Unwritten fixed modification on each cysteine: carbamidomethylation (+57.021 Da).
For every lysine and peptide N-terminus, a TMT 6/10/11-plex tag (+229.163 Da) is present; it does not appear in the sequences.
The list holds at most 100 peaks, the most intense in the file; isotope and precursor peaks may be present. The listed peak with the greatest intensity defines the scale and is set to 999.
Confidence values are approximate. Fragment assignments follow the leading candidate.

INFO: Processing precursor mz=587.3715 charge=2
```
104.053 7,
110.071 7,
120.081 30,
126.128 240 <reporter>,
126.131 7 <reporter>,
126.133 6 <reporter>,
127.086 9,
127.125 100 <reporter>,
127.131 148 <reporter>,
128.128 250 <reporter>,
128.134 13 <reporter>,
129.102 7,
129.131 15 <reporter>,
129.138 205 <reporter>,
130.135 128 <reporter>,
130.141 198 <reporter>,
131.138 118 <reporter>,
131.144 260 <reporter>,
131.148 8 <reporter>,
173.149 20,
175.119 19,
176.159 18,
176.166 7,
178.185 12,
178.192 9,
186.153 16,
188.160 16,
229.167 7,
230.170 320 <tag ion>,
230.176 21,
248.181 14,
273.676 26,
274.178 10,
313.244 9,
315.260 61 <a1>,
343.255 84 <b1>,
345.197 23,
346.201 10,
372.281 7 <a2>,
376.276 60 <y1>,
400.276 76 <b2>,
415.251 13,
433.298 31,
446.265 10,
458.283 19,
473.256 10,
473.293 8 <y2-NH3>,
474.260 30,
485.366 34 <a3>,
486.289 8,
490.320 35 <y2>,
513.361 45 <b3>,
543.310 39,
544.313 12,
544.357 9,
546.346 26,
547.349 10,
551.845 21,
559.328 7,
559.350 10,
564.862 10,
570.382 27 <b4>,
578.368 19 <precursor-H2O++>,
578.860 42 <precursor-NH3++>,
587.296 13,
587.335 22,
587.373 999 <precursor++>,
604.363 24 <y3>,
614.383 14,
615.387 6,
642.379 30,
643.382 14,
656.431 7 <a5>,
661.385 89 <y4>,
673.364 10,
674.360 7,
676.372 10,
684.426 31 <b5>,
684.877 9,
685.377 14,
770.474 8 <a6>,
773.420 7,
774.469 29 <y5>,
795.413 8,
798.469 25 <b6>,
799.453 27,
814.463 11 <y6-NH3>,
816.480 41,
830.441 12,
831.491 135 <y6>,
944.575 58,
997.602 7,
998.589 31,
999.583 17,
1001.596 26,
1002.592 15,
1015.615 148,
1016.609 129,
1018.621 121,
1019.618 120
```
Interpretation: LGLGNNK
Certainty: 0.99
Mods: only the fixed ones
Formula: C46[13C]8H94N12[15N]2O14
Precursor error: +0.1 ppm
Matched intensity: 72%
Cleavages seen: 6 of 6
Neutral mass: 1172.728 Da

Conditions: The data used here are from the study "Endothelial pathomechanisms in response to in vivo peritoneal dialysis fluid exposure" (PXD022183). The sample is from Homo sapiens. Digestion was done with trypsin. Fragmentation by HCD; spectra measured on Q Exactive.